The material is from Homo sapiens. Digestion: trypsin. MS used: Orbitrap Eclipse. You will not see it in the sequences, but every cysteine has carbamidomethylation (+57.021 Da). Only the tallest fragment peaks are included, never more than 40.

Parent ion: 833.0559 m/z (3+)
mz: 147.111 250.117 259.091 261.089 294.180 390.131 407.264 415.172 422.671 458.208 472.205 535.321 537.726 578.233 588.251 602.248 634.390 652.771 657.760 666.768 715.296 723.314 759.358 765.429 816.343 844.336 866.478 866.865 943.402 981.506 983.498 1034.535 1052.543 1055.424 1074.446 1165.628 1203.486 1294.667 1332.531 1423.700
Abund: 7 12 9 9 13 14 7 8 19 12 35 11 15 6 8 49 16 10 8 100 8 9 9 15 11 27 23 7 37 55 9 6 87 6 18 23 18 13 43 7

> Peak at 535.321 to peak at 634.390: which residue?
A difference of 99.069 is observed; it matches valine (V), residue mass 99.068.

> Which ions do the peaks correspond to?
ion	m/z
y1	147.111
a2	250.117
internal EE	259.091
b2-NH3	261.089
y2	294.180
internal MEE	390.131
y3	407.264
b3	415.172
b6^2	422.671
b7^2	472.205
y4	535.321
b8^2	537.726
b4	578.233
b9^2	602.248
y5	634.390
b10-H2O^2	657.760
b10^2	666.768
b5	715.296
b11^2	723.314
y6	765.429
b13^2	816.343
b6	844.336
y7	866.478
b14^2	866.865
b7	943.402
y8	981.506
y9-H2O	1034.535
y9	1052.543
b8	1074.446
y10	1165.628
b9	1203.486
y11	1294.667
b10	1332.531
y12	1423.700

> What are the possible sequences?
- NYHYHEVMEEIADTMVQIFK (99%)

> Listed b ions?
b3, b4, b5, b6, b7, b8, b9, b10, b11, b13 and b14.

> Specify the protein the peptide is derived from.
Aspartate--tRNA ligase, cytoplasmic (DARS1, P14868), residues 296 to 315.

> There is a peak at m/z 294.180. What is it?
m/z 294.180 is identified as y2, representing the last 2 residues (FK), charge 1+.

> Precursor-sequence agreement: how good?
The mass error is +0.2 ppm, as the calculated m/z is 833.0557.